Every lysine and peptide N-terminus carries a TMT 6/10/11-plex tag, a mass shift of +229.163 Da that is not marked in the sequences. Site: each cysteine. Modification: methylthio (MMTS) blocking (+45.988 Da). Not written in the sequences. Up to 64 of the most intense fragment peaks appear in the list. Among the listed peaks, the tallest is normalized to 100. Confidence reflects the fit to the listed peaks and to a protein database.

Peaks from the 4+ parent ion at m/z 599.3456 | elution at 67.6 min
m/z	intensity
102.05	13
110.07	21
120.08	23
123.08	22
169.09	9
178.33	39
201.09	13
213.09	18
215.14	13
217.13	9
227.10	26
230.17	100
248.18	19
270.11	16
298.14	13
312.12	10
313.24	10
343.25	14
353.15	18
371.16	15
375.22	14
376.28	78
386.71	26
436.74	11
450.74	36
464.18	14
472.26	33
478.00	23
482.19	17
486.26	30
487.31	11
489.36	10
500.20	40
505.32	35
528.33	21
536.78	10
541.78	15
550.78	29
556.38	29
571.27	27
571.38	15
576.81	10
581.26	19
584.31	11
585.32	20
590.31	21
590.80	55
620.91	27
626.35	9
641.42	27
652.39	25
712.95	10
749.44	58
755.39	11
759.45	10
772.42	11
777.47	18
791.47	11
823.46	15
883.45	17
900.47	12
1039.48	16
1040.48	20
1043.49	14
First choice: LLANLKEM[Oxidation]EEPFEK (prob. 99%)
Calculated monoisotopic mass: 2393.3485 Da; Mass error: +2.0 ppm; Matched intensity: 35%; Protein: Adenylosuccinate lyase (Adsl, P54822); Protein positions: 271-284; Residues whose order the peaks leave open: L2-N4, L5-K6, M8-E10
Ions assigned: 102.05 is imm. E, 120.08 is imm. F, 230.17 is tag ion, 343.25 is b1, 375.22 is y4++, 376.28 is y1, 487.31 is y2-H2O, 505.32 is y2, 556.38 is b6++, 585.32 is y10+++, 620.91 is b7++, 641.42 is b4, 652.39 is y3, 749.44 is y4, 823.46 is b10++

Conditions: The biological source of the sample is Mus musculus. Experimental condition: strain: C57BL/6J; material: quadriceps muscle; extract: TiO2 phosphopeptide enrichment (acetyl-lysine flow-through); sex: male; mixed groups: young, aged, aged + Corylin, pooled reference. Enzyme: trypsin. Source instrument: Orbitrap Fusion Lumos.